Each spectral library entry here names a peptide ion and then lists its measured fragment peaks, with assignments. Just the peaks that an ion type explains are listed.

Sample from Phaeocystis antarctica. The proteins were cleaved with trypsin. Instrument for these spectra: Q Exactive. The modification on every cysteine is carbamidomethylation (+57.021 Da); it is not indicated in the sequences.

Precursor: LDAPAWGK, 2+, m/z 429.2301
70.066	14	imm(P)
84.081	5	imm(K-NH3)
86.097	100	imm(L/I)
88.040	2	imm(D)
129.102	8	y1-H2O
130.086	2	y1-NH3
141.102	3	internal AP-CO
147.113	4	y1
159.091	7	imm(W)
169.097	6	internal AP
186.124	2	y2-H2O
201.123	16	a2
204.134	6	y2
229.118	25	b2
240.134	2	internal APA
279.655	4	y5++
284.124	2	internal DAP
355.175	4	internal PAW
390.213	12	y3
412.197	2	internal PAWG
461.251	3	y4
558.303	10	y5
629.341	4	y6
744.364	3	y7
Est. probability: 99%

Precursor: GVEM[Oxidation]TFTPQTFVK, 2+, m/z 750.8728
120.081	88	imm(F)
129.102	100	a2
130.086	30	y1-NH3
147.112	47	y1
157.097	35	b2
226.117	16	internal PQ
246.181	13	y2
259.074	19	internal EM[Oxidation]-H2O
277.085	22	internal EM[Oxidation]
286.139	25	b3
393.247	12	y3
494.296	16	y4
719.406	77	y6
820.455	35	y7
967.525	20	y8
1068.571	27	y9
Est. probability: 99%

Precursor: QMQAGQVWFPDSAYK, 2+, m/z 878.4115
129.102	39	y1-H2O
136.075	38	imm(Y)
147.112	45	y1
159.091	100	imm(W)
371.136	45	b3-NH3
388.163	25	b3
442.176	24	b4-NH3
468.244	33	y4
680.325	91	y6
827.393	33	y7
1013.475	42	y8
Est. probability: 99%

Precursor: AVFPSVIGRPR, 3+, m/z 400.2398
86.097	40	imm(L/I)
112.087	5	imm(R-NH3)
120.081	100	imm(F)
143.117	72	a2
157.097	8	internal PS-CO
167.081	6	internal PS-H2O
171.112	25	b2
175.119	9	y1
185.091	13	internal PS
266.149	6	internal PSV-H2O
272.171	8	y2
284.159	6	internal PSV
294.514	11	y8+++
349.225	5	y6++
392.742	22	y7++
432.264	4	y8-H2O++
432.757	7	y8-NH3++
441.268	64	y8++
468.266	7	y4-NH3
485.292	8	y4
514.802	24	y9++
515.304	26	y9++ iso1
581.350	8	y5-NH3
598.375	9	y5
697.447	4	y6
767.452	8	y7-NH3
784.476	9	y7
Est. probability: 99%